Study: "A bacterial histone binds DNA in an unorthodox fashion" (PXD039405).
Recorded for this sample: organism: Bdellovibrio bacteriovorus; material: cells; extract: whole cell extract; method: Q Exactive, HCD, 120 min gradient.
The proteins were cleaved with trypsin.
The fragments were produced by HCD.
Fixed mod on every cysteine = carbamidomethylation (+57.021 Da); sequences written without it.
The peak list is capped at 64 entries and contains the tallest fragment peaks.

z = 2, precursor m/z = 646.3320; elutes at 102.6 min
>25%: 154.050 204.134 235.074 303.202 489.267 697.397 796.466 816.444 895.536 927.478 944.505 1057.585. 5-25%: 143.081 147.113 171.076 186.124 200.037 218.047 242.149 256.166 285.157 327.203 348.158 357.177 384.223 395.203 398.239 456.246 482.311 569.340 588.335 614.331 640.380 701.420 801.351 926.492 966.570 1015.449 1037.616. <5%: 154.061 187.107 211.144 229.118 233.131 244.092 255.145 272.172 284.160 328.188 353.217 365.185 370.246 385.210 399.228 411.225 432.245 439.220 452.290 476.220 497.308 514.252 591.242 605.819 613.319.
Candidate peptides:
* SM[+15.9949]IQDLVGEVGK - confident
Error: +0.4 ppm
Intensity explained: 55%
Protein: Acetylornithine/succinyldiaminopimelate aminotransferase (argD, Q6MRF9)
Protein positions: 17-28
Taxon: Bdellovibrio bacteriovorus
Observed mass: 1290.649 Da
Residues whose order the peaks leave open: S1-M2
Assignments: b2 = 235.074, y5 = 489.267, y8 = 816.444, y10 = 1057.585, y2 = 204.134, y9 = 944.505, y3 = 303.202, y9-NH3 = 927.478, y7 = 701.420, y6 = 588.335, b3 = 348.158, int. IQD = 357.177, b2-CH4SO = 171.076, y9-H2O = 926.492, precursor-CH4SO++ = 614.331, int. IQ = 242.149, int. QDLV = 456.246, y2-H2O = 186.124, y1 = 147.113, b3-CH4SO = 284.160, y2-NH3 = 187.107, int. DLV = 328.188, b5 = 591.242, b4 = 476.220, int. DL = 229.118, y4 = 432.245, int. DLVG = 385.210, int. QD = 244.092